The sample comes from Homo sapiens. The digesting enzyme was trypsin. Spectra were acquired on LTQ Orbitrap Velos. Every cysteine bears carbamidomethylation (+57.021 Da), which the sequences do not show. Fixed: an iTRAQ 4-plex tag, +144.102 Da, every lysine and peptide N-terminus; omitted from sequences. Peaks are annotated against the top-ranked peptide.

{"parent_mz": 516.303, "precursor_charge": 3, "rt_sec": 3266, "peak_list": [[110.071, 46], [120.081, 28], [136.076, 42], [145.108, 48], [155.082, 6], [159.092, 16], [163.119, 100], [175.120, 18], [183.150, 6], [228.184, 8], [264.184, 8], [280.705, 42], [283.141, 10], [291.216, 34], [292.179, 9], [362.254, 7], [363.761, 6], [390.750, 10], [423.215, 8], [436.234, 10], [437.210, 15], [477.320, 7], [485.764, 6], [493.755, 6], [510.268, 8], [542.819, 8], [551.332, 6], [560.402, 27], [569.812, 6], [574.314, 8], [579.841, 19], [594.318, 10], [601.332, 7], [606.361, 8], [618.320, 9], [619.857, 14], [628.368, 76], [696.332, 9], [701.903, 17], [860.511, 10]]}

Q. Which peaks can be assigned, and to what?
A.
  120.081 F immonium
  264.184 a1
  280.705 y3^2
  283.141 int. PGQ
  291.216 y1
  292.179 b1
  510.268 int. PGQLN
  542.819 y8-NH3^2
  551.332 y8^2
  560.402 y3
  574.314 b4
  579.841 y9^2
  619.857 y10-NH3^2
  628.368 y10^2
  860.511 y6

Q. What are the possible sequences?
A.
1) FPGQLNADLRK	0.99

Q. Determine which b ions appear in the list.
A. b1 and b4.

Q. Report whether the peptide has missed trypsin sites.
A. The number of missed sites is 1: after R10.